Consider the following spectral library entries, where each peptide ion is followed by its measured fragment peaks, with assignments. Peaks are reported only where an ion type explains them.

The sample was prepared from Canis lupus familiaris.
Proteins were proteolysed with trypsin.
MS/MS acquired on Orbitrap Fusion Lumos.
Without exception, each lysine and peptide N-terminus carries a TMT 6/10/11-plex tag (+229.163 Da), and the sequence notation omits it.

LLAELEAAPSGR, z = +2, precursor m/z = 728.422
157.108 ... 0.028 <y1-H2O>
175.119 ... 0.171 <y1>
230.170 ... 1.000 <whole tag>
302.145 ... 0.050 <y3-NH3>
314.172 ... 0.043 <internal LAE>
315.259 ... 0.206 <a1>
343.254 ... 0.349 <b1>
399.199 ... 0.215 <y4-NH3>
416.224 ... 0.124 <y4>
456.339 ... 0.202 <b2>
487.263 ... 0.049 <y5>
527.376 ... 0.119 <b3>
558.300 ... 0.311 <y6>
628.426 ... 0.069 <a4>
656.419 ... 0.330 <b4>
687.341 ... 0.062 <y7>
769.503 ... 0.176 <b5>
800.429 ... 0.177 <y8>
898.546 ... 0.265 <b6>
929.471 ... 0.145 <y9>
941.586 ... 0.051 <a7>
969.584 ... 0.279 <b7>
1000.507 ... 0.251 <y10>
1040.619 ... 0.195 <b8>
1113.589 ... 0.288 <y11>
Estimated confidence: 99%

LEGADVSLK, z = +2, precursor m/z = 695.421
230.170 ... 1.000 <whole tag>
315.259 ... 0.208 <a1>
343.254 ... 0.303 <b1>
373.137 ... 0.029 <internal EGAD>
376.276 ... 0.410 <y1>
444.302 ... 0.069 <a2>
472.297 ... 0.289 <b2>
489.360 ... 0.160 <y2>
529.318 ... 0.097 <b3>
572.360 ... 0.077 <a4>
576.392 ... 0.378 <y3>
600.356 ... 0.140 <b4>
675.461 ... 0.442 <y4>
686.416 ... 0.185 <precursor-H2O++>
715.383 ... 0.707 <b5>
786.457 ... 0.041 <a6>
790.489 ... 0.116 <y5>
814.451 ... 0.203 <b6>
861.523 ... 0.050 <y6>
883.475 ... 0.070 <b7-H2O>
901.484 ... 0.226 <b7>
918.548 ... 0.195 <y7>
986.573 ... 0.031 <a8>
996.552 ... 0.052 <b8-H2O>
1014.566 ... 0.120 <b8>
1029.575 ... 0.052 <y8-H2O>
1047.589 ... 0.259 <y8>
Estimated confidence: 99%

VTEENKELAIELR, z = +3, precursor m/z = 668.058
112.087 ... 0.020 <Imm-R-NH3>
158.092 ... 0.117 <y1-NH3>
175.119 ... 0.435 <y1>
185.129 ... 0.034 <internal LA>
230.170 ... 0.736 <whole tag>
231.097 ... 0.028 <internal TE>
271.176 ... 0.096 <y2-NH3>
288.203 ... 1.000 <y2>
301.244 ... 0.197 <a1>
314.172 ... 0.028 <internal ELA>
329.239 ... 0.270 <b1>
400.218 ... 0.029 <y3-NH3>
417.248 ... 0.054 <y3>
430.286 ... 0.059 <b2>
530.331 ... 0.036 <y4>
559.329 ... 0.106 <b3>
601.368 ... 0.113 <y5>
660.375 ... 0.059 <a4>
662.056 ... 0.052 <precursor-H2O+++>
662.388 ... 0.109 <precursor-NH3+++>
688.372 ... 0.105 <b4>
714.452 ... 0.151 <y6>
722.423 ... 0.058 <y10++>
802.419 ... 0.050 <b5>
843.495 ... 0.075 <y7>
1159.675 ... 0.148 <b6>
1260.719 ... 0.121 <a7>
1288.717 ... 0.495 <b7>
1314.796 ... 0.153 <y9>
1373.806 ... 0.097 <a8>
1401.801 ... 0.319 <b8>
1444.843 ... 0.163 <a9>
1472.840 ... 0.570 <b9>
1585.923 ... 0.207 <b10>
1673.929 ... 0.192 <y12>
1714.967 ... 0.306 <b11>
Estimated confidence: 99%